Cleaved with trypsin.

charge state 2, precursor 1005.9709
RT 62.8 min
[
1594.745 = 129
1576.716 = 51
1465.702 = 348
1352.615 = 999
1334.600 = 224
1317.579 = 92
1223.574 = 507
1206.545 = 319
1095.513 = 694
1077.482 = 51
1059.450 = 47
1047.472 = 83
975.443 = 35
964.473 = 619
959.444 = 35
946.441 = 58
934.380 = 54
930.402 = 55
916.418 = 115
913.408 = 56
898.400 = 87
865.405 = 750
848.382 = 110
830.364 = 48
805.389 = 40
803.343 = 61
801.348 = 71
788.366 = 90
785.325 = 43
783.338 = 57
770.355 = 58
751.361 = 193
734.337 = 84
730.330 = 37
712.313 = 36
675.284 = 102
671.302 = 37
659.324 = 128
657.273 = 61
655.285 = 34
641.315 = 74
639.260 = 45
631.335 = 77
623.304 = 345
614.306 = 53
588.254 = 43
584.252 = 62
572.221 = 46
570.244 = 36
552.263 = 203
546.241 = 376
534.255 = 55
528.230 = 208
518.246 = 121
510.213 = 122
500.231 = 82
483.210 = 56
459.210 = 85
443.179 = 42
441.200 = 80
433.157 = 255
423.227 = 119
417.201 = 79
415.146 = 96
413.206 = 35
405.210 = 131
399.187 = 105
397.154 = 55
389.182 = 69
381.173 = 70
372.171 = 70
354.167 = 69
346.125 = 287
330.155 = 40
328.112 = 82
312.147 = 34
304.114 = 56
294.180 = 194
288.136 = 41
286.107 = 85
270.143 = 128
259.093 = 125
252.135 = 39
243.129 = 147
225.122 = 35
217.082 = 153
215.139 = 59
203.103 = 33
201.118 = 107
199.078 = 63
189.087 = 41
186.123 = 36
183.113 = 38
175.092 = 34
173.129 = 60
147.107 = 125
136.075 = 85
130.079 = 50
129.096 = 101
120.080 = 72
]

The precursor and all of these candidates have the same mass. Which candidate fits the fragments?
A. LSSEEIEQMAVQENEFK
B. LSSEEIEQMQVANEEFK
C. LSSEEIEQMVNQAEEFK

Pick C, LSSEEIEQMVNQAEEFK.

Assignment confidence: very strong
Peak annotations: 120.080 = F immonium | 173.129 = a2+ | 183.113 = b2-H2O+ | 189.087 = int SE-CO | 217.082 = int SE | 259.093 = int EE | 270.143 = b3-H2O+ | 294.180 = y2+ | 304.114 = int SSE | 328.112 = int SEE-H2O | 346.125 = int SEE | 399.187 = b4-H2O+ | 405.210 = y3-H2O+ | 417.201 = b4+ | 423.227 = y3+ | 433.157 = int SSEE | 459.210 = int SEEI | 518.246 = a5+ | 528.230 = b5-H2O+ | 534.255 = y4-H2O+ | 546.241 = b5+ | 552.263 = y4+ | 623.304 = y5+ | 641.315 = b6-H2O+ | 659.324 = b6+ | 734.337 = y6-NH3+ | 751.361 = y6+ | 770.355 = b7-H2O+ | 788.366 = b7+ | 848.382 = y7-NH3+ | 865.405 = y7+ | 916.418 = b8+ | 964.473 = y8+ | 1047.472 = b9+ | 1095.513 = y9+ | 1206.545 = y10-NH3+ | 1223.574 = y10+ | 1334.600 = y11-H2O+ | 1352.615 = y11+ | 1465.702 = y12+ | 1576.716 = y13-H2O+ | 1594.745 = y13+